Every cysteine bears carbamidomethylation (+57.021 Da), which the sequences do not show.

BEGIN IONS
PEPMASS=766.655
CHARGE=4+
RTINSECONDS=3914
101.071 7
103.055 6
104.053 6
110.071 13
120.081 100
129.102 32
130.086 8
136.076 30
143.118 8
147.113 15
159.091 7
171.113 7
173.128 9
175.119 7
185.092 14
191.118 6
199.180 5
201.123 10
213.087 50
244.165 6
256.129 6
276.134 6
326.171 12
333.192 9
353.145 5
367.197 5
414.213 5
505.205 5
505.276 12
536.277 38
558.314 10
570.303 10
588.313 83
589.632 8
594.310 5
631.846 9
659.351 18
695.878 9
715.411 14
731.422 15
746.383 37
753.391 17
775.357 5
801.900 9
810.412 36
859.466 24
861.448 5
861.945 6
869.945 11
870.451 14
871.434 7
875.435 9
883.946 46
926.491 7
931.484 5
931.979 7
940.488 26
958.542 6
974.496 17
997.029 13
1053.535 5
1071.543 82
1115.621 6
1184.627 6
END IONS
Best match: KREVFAPSSIFQDNFLIPDISAPGTWK
P(correct): 99%
Not ruled out: none found
Mods: none | Formula: C143H215N35O40 | Theoretical neutral mass: 3062.5866 Da | Intensity explained: 81% | Cleavages seen: 16 of 26
Interpreted peaks: imm(Q) = 101.071 | imm(F) = 120.081 | y1-H2O = 129.102 | y1-NH3 = 130.086 | y1 = 147.113 | imm(W) = 159.091 | internal SI-CO = 173.128 | internal PS = 185.092 | internal SI = 201.123 | internal PD = 213.087 | internal APS = 256.129 | internal FQ = 276.134 | internal IPD = 326.171 | y2 = 333.192 | internal FQDN = 505.205 | y10²⁺ = 536.277 | b10²⁺ = 558.314 | y5-H2O = 570.303 | y5 = 588.313 | b15³⁺ = 589.632 | b11²⁺ = 631.846 | y6 = 659.351 | b12²⁺ = 695.878 | b6 = 731.422 | y7 = 746.383 | b13²⁺ = 753.391 | b14-NH3²⁺ = 801.900 | b14²⁺ = 810.412 | y8 = 859.466 | b15-NH3²⁺ = 875.435 | b15²⁺ = 883.946 | b16-H2O²⁺ = 931.484 | b16-NH3²⁺ = 931.979 | b16²⁺ = 940.488 | y9 = 974.496 | b17²⁺ = 997.029 | y10-H2O = 1053.535 | y10 = 1071.543 | b10 = 1115.621 | y11 = 1184.627

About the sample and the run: Proteins were proteolysed with trypsin. The instrument in this experiment was Q Exactive HF-X.